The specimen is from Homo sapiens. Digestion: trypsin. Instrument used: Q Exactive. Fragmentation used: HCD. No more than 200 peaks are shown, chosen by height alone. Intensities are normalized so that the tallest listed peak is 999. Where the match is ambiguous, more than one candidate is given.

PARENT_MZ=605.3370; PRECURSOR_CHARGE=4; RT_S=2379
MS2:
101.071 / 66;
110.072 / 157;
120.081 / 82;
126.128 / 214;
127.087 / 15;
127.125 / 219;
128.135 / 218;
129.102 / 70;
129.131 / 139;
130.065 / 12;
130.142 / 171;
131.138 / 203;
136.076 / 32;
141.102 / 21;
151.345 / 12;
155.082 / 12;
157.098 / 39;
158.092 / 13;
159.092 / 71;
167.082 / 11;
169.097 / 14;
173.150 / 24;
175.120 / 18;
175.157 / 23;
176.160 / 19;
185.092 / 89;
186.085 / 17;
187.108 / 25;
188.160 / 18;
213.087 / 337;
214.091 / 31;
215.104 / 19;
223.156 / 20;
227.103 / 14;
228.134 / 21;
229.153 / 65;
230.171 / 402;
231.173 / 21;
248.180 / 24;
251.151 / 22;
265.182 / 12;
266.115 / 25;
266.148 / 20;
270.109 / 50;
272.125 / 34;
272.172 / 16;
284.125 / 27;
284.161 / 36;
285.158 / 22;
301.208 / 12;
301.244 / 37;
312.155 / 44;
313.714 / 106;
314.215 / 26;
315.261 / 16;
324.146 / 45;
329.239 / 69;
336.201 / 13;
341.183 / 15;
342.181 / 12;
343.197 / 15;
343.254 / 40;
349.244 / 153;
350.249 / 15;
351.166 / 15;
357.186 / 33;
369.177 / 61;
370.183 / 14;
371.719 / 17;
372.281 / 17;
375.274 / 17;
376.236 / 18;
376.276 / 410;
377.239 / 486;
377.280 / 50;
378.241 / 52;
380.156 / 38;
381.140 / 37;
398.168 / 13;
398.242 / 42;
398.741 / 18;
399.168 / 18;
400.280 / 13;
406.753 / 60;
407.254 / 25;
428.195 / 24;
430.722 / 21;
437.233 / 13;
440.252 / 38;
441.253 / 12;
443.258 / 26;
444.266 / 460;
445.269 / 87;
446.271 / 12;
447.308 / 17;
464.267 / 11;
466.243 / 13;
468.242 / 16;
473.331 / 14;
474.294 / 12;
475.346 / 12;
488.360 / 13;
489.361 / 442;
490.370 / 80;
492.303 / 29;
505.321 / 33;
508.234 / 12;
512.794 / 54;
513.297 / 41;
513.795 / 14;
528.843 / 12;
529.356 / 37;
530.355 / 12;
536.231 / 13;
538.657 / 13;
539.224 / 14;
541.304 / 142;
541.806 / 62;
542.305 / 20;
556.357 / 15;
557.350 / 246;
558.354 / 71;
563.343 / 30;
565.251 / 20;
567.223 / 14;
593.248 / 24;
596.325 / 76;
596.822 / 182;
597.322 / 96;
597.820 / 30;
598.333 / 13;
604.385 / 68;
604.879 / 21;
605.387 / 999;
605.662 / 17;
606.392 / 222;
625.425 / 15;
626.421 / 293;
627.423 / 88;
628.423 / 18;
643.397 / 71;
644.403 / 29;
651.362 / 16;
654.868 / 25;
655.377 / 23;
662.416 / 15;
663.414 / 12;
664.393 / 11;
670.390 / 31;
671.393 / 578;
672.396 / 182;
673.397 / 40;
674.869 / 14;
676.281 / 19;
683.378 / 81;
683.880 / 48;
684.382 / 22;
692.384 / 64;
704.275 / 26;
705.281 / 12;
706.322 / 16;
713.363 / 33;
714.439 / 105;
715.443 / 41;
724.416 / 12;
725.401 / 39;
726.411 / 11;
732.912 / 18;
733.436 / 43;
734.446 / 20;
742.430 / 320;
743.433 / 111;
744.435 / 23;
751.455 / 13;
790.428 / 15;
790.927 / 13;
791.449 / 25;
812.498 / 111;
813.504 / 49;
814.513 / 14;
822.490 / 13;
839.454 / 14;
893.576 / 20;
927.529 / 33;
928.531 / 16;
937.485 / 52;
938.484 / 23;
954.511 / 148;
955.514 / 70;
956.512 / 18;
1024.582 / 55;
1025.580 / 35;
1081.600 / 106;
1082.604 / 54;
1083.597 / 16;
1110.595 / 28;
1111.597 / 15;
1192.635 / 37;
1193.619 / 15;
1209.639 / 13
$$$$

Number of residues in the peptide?
It has 18 residues.

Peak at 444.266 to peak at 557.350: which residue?
The gap equals 113.084 and corresponds to leucine or isoleucine (L/I), which has a residue mass of 113.084.

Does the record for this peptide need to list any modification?
The answer is yes: a TMT 6/10/11-plex tag on the N-terminus and a TMT 6/10/11-plex tag on K18.

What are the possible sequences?
[TMT6plex]-VDINAPDVGVQGPDWHLK[TMT6plex]
Certainty: near certain

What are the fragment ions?
y1	376.28
y2	489.36
y3	626.42
y3++	313.71
y4	812.50
y4++	406.75
y5	927.53
y5++	464.27
y6	1024.58
y6++	512.79
y7	1081.60
y7++	541.30
y9++	654.87
y10++	683.38
y11++	732.91
y12++	790.43
b1	329.24
b2	444.27
b3	557.35
b4	671.39
b5	742.43
b7	954.51
b9	1110.60
y4-NH3++	398.24
y8-H2O++	596.33
y8-NH3++	596.82
y10-NH3++	674.87
b5-H2O	724.42
b5-NH3	725.40
b7-NH3	937.49
b10-NH3	1192.64
a1	301.24
a3	529.36
a4	643.40
a5	714.44
a9	1082.60
internal-GP-CO	127.09
internal-VG-CO	129.10
internal-AP-CO	141.10
internal-GP	155.08
internal-VG	157.10
internal-AP	169.10
internal-PD-CO	185.09
internal-DV-CO	187.11
internal-PD	213.09
internal-DV	215.10
internal-HL-CO	223.16
internal-IN	228.13
internal-HL	251.15
internal-GPD	270.11
internal-DVG	272.13
internal-APD	284.13
internal-GVQ	285.16
internal-PDV	312.16
internal-WH	324.15
internal-GVQG	342.18
internal-PDVG	369.18
internal-NAPD	398.17
internal-PDW	399.17
internal-WHL	437.23
Q immonium	101.07
H immonium	110.07
W immonium	159.09
tag ion	230.17
tag reporter	126.13
tag reporter	127.13
tag reporter	128.14
tag reporter	129.13
tag reporter	130.14
tag reporter	131.14
internal-PD M+1	214.09
tag ion M+1	231.17
y3++ M+1	314.22
internal-PDVG M+1	370.18
y1 M+1	377.28
y4-NH3++ M+1	398.74
y4++ M+1	407.25
b2 M+1	445.27
b2 M+2	446.27
y6++ M+1	513.30
y6++ M+2	513.80
a3 M+1	530.36
y7++ M+1	541.81
y7++ M+2	542.31
b3 M+1	558.35
y8-NH3++ M+1	597.32
y8-NH3++ M+2	597.82
y3 M+1	627.42
y3 M+2	628.42
a4 M+1	644.40
b4 M+1	672.40
b4 M+2	673.40
y10++ M+1	683.88
y10++ M+2	684.38
a5 M+1	715.44
b5-NH3 M+1	726.41
b5 M+1	743.43
b5 M+2	744.44
y12++ M+1	790.93
y4 M+1	813.50
y4 M+2	814.51
y5 M+1	928.53
b7-NH3 M+1	938.48
b7 M+1	955.51
b7 M+2	956.51
y6 M+1	1025.58
b9 M+1	1111.60

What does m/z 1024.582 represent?
m/z 1024.582: y6, the last 6 residues (PDWHLK), charge 1+.

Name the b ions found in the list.
b1, b2, b3, b4, b5, b7 and b9.

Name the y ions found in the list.
y1, y2, y3, y4, y5, y6, y7, y9, y10, y11 and y12.

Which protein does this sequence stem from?
Neuroblast differentiation-associated protein AHNAK (AHNAK, Q09666), residues 2620 to 2637.